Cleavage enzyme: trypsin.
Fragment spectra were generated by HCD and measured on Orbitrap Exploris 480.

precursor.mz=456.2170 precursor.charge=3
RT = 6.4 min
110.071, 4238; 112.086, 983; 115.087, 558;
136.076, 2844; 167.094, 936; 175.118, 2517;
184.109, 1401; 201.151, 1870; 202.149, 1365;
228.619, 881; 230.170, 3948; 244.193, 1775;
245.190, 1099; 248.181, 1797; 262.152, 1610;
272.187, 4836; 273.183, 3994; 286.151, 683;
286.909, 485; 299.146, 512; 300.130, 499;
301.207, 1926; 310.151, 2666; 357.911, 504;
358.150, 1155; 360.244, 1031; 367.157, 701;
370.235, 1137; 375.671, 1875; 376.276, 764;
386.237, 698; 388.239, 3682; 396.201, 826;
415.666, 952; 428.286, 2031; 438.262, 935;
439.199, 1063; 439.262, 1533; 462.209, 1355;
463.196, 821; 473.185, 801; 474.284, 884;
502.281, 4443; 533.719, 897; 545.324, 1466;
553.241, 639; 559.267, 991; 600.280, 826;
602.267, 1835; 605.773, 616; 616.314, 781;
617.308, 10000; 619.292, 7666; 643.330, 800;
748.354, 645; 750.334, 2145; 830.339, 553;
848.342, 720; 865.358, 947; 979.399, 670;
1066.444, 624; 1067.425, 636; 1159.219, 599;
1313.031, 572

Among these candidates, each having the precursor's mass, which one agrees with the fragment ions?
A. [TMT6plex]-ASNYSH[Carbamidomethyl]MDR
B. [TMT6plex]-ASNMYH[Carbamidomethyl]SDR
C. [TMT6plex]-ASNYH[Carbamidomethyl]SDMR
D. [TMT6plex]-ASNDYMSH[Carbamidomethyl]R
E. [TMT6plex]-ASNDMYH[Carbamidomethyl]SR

E, [TMT6plex]-ASNDMYH[Carbamidomethyl]SR. Compare the matched b and y ions: 8 for A, 8 for B, 8 for C, 12 for D and 17 for E.

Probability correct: 0.90
Ion assignments: {"110.071": "imm. H", "112.086": "imm. R-NH3", "136.076": "imm. Y", "175.118": "y1", "228.619": "y3(2+)", "230.170": "cleaved tag", "262.152": "y2", "301.207": "b1", "310.151": "y4(2+)", "358.150": "int. YH[Carbamidomethyl]", "360.244": "a2", "367.157": "y5-NH3(2+)", "370.235": "b2-H2O", "375.671": "y5(2+)", "388.239": "b2", "439.199": "y3-NH3", "474.284": "a3", "502.281": "b3", "533.719": "y8(2+)", "553.241": "b7(2+)", "600.280": "b4-NH3", "602.267": "y4-NH3", "617.308": "b4", "619.292": "y4", "748.354": "b5", "750.334": "y5", "848.342": "y6-NH3", "865.358": "y6", "979.399": "y7", "1066.444": "y8"}